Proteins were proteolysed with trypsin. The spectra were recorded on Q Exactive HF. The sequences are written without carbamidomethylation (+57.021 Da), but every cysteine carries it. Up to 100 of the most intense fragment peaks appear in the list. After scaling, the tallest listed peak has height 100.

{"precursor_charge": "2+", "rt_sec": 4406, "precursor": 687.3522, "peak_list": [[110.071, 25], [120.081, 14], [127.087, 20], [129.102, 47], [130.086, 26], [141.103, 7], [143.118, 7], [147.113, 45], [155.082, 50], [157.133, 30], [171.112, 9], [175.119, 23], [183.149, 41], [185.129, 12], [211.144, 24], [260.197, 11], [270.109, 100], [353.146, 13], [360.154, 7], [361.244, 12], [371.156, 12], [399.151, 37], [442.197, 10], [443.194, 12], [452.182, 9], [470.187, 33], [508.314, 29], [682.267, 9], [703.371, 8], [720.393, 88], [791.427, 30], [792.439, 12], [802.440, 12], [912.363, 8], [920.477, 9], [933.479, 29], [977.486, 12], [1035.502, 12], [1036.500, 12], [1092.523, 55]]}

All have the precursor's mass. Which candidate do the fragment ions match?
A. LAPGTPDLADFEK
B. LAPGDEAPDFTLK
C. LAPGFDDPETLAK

It's B: LAPGDEAPDFTLK. Tally of matched b and y ions: 4 for A, 10 for B and 4 for C.

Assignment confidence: 99%
Peak identities: internal-PGD (270.109), y6 (720.393), y10 (1092.523), y1-H2O (129.102), y1 (147.113), internal-PGDE (399.151), internal-PGDEA (470.187), y7 (791.427), a2 (157.133), y4 (508.314), y1-NH3 (130.086), F immonium (120.081), y9+i (1036.500), y9 (1035.502), b2 (185.129), y3 (361.244), y2 (260.197), y8 (920.477), y6-NH3 (703.371), internal-PDF (360.154)